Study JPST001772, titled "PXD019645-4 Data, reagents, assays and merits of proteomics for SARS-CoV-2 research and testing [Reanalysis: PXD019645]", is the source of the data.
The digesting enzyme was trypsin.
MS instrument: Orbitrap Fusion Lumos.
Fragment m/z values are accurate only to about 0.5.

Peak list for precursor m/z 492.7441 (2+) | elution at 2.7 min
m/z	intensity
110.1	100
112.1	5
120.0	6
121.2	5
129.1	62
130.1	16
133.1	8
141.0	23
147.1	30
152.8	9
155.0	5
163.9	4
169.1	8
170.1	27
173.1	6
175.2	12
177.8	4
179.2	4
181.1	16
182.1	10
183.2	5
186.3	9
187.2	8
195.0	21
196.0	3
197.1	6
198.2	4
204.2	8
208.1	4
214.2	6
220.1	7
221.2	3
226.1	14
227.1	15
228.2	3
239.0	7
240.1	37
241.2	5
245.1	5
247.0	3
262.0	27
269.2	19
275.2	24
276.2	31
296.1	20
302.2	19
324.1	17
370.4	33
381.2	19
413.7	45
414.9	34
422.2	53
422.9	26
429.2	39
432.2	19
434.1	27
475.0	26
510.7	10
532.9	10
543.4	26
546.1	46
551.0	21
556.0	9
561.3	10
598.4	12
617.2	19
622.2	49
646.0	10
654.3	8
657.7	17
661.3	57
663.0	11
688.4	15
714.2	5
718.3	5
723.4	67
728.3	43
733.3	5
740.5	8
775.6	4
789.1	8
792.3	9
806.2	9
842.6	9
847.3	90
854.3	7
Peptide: NM(ox)TAEFKK, 0.99
Mods: oxidation on M2; Chemical formula: C42H69N11O14S; Mass error: -1.0 ppm; Bonds covered: 6 of 7; Stretches of unproven order: N1-M2
Assignments: {"120.0": "F immonium", "129.1": "y1-18", "147.1": "y1", "245.1": "b2-17", "262.0": "b2", "275.2": "y2", "276.2": "y4^2+", "422.2": "y3", "434.1": "b4", "622.2": "y5", "723.4": "y6"}